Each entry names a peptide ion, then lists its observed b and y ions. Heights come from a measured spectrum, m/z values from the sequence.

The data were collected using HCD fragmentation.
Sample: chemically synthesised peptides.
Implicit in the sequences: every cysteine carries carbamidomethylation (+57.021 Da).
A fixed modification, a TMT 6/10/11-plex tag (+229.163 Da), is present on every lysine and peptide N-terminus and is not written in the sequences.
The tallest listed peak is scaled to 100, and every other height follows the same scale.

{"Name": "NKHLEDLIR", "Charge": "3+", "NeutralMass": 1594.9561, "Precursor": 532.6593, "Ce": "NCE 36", "ions": [[175.119,51,"y1"],[288.203,3,"y2"],[344.213,6,"b1"],[351.239,7,"b2(2+)"],[401.287,40,"y3"],[419.769,22,"b3(2+)"],[448.253,2,"y7(2+)"],[476.311,10,"b4(2+)"],[516.314,10,"y4"],[540.832,10,"b5(2+)"],[598.345,100,"b6(2+)"],[626.882,6,"y8(2+)"],[645.357,9,"y5"],[654.887,26,"b7(2+)"],[711.429,15,"b8(2+)"],[758.441,10,"y6"],[895.500,8,"y7"]]}

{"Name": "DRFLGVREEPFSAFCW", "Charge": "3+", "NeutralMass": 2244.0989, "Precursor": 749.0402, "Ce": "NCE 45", "ions": [[205.097,79,"y1"],[251.153,33,"b2(2+)"],[324.687,7,"b3(2+)"],[345.197,79,"b1"],[365.128,91,"y2"],[409.740,21,"b5(2+)"],[459.274,60,"b6(2+)"],[501.298,35,"b2"],[537.325,47,"b7(2+)"],[601.846,49,"b8(2+)"],[666.367,100,"b9(2+)"],[714.893,21,"b10(2+)"],[761.451,9,"b4"],[788.428,35,"b11(2+)"],[831.944,56,"b12(2+)"],[867.462,19,"b13(2+)"],[917.541,16,"b6"]]}

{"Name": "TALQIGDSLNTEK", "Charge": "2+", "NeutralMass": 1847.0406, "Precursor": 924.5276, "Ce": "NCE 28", "ions": [[331.218,30,"b1"],[376.276,52,"y1"],[402.255,39,"b2"],[505.318,13,"y2"],[515.339,59,"b3"],[606.366,22,"y3"],[643.398,80,"b4"],[720.409,28,"y4"],[756.482,70,"b5"],[813.503,14,"b6"],[833.493,7,"y5"],[920.525,100,"y6"],[928.530,96,"b7"],[1015.562,8,"b8"],[1035.552,16,"y7"],[1092.573,76,"y8"],[1128.646,8,"b9"],[1205.657,37,"y9"],[1242.689,15,"b10"],[1333.716,29,"y10"],[1343.737,8,"b11"],[1446.800,18,"y11"],[1472.779,20,"b12"],[1517.837,11,"y12"]]}

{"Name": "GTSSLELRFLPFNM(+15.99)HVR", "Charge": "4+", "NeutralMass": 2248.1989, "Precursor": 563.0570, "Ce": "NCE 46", "ions": [[175.119,72,"y1"],[206.127,9,"y3(2+)"],[274.187,33,"y2"],[287.192,12,"b1"],[388.239,16,"b2"],[411.246,26,"y3"],[475.271,22,"b3"],[537.311,100,"b8(2+)"],[562.303,49,"b4"],[592.319,2,"y14(3+)"],[610.845,20,"b9(2+)"],[667.388,7,"b10(2+)"],[672.325,2,"y5"],[675.387,24,"b5"],[715.914,1,"b11(2+)"],[804.430,52,"b6"],[819.393,1,"y6"],[844.459,2,"y13(2+)"],[846.470,2,"b13(2+)"],[917.514,15,"b7"],[1073.615,1,"b8"]]}

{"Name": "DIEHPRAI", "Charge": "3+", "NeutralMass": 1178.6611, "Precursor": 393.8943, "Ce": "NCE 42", "ions": [[132.102,1,"y1"],[203.139,1,"y2"],[228.650,1,"y4(2+)"],[345.197,100,"b1"],[359.240,7,"y3"],[456.293,48,"y4"],[458.281,32,"b2"],[587.324,22,"b3"],[593.352,4,"y5"],[722.394,1,"y6"]]}

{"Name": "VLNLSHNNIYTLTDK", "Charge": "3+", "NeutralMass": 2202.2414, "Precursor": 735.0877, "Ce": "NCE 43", "ions": [[329.239,38,"b1"],[376.276,100,"y1"],[442.323,29,"b2"],[447.274,35,"b6(2+)"],[491.303,25,"y2"],[504.295,72,"b7(2+)"],[556.366,82,"b3"],[561.317,44,"b8(2+)"],[592.350,42,"y3"],[617.859,6,"b9(2+)"],[669.450,51,"b4"],[705.434,19,"y4"],[756.482,83,"b5"],[806.482,22,"y5"],[893.541,3,"b6"],[969.545,17,"y6"],[1007.584,2,"b7"],[1082.630,2,"y7"],[1121.626,1,"b8"],[1196.672,1,"y8"]]}

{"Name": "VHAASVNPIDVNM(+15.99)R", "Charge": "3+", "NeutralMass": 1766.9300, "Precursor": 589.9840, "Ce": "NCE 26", "ions": [[175.119,3,"y1"],[233.652,6,"b2(2+)"],[269.171,20,"b3(2+)"],[304.690,37,"b4(2+)"],[329.239,3,"b1"],[348.206,74,"b5(2+)"],[382.192,1,"y6(2+)"],[397.740,14,"b6(2+)"],[430.718,68,"y7(2+)"],[436.197,7,"y3"],[454.761,100,"b7(2+)"],[466.298,12,"b2"],[487.740,18,"y8(2+)"],[503.288,19,"b8(2+)"],[535.266,14,"y4"],[537.335,11,"b3"],[559.830,3,"b9(2+)"],[608.372,18,"b4"],[617.343,5,"b10(2+)"],[650.293,53,"y5"],[695.404,23,"b5"],[763.377,18,"y6"],[794.472,20,"b6"],[797.416,10,"b13(2+)"],[860.429,86,"y7"],[908.515,36,"b7"],[974.472,29,"y8"],[1073.541,2,"y9"],[1160.573,2,"y10"]]}

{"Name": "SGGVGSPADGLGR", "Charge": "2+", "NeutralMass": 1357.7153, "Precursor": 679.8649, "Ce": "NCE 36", "ions": [[175.119,19,"y1"],[232.140,4,"y2"],[317.202,9,"b1"],[345.224,2,"y3"],[374.224,4,"b2"],[402.246,100,"y4"],[431.245,15,"b3"],[517.273,3,"y5"],[530.314,12,"b4"],[587.335,15,"b5"],[674.367,28,"b6"],[685.363,8,"y7"]]}

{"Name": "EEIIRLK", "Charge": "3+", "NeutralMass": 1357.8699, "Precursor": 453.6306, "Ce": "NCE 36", "ions": [[245.184,3,"y2(2+)"],[323.234,6,"y3(2+)"],[359.213,18,"b1"],[376.276,73,"y1"],[379.776,5,"y4(2+)"],[435.766,39,"b5(2+)"],[436.318,34,"y5(2+)"],[488.255,100,"b2"],[489.360,77,"y2"],[492.308,4,"b6(2+)"],[500.839,35,"y6(2+)"],[645.461,1,"y3"],[714.424,20,"b4"],[758.545,2,"y4"],[1000.672,1,"y6"]]}

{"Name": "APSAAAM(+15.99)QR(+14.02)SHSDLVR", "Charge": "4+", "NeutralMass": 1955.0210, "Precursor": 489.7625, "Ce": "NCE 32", "ions": [[175.119,8,"y1"],[274.187,4,"y2"],[301.207,30,"b1"],[363.698,3,"y6(2+)"],[387.271,13,"y3"],[420.216,6,"y10(3+)"],[443.895,18,"y11(3+)"],[456.573,3,"b11(3+)"],[467.574,22,"y12(3+)"],[485.292,47,"b3"],[485.584,4,"b12(3+)"],[491.253,5,"y13(3+)"],[492.273,7,"y8(2+)"],[502.298,9,"y4"],[523.926,4,"b13(3+)"],[552.614,7,"y15(3+)"],[556.329,100,"b4"],[589.330,16,"y5"],[615.827,3,"b10(2+)"],[627.366,43,"b5"],[629.820,35,"y10(2+)"],[665.338,56,"y11(2+)"],[684.356,3,"b11(2+)"],[698.403,8,"b6"],[700.857,31,"y12(2+)"],[736.375,11,"y13(2+)"],[779.891,5,"y14(2+)"]]}

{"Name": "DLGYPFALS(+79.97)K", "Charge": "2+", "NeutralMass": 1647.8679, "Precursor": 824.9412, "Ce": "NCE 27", "ions": [[345.197,31,"b1"],[376.276,57,"y1"],[458.281,25,"b2"],[515.303,25,"b3"],[543.274,11,"y2"],[678.366,100,"b4"],[922.487,8,"b6"],[971.516,27,"y6"],[993.524,11,"b7"],[1106.608,8,"b8"]]}

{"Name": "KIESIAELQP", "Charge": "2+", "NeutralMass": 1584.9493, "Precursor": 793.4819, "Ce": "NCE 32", "ions": [[116.071,4,"y1"],[244.129,2,"y2"],[515.339,10,"b5(2+)"],[550.858,19,"b6(2+)"],[587.428,3,"b1"],[615.379,100,"b7(2+)"],[671.921,62,"b8(2+)"],[700.512,2,"b2"],[735.950,65,"b9(2+)"],[829.555,2,"b3"],[916.587,2,"b4"],[1029.671,4,"b5"],[1100.708,4,"b6"],[1229.751,12,"b7"],[1342.835,8,"b8"],[1470.893,1,"b9"]]}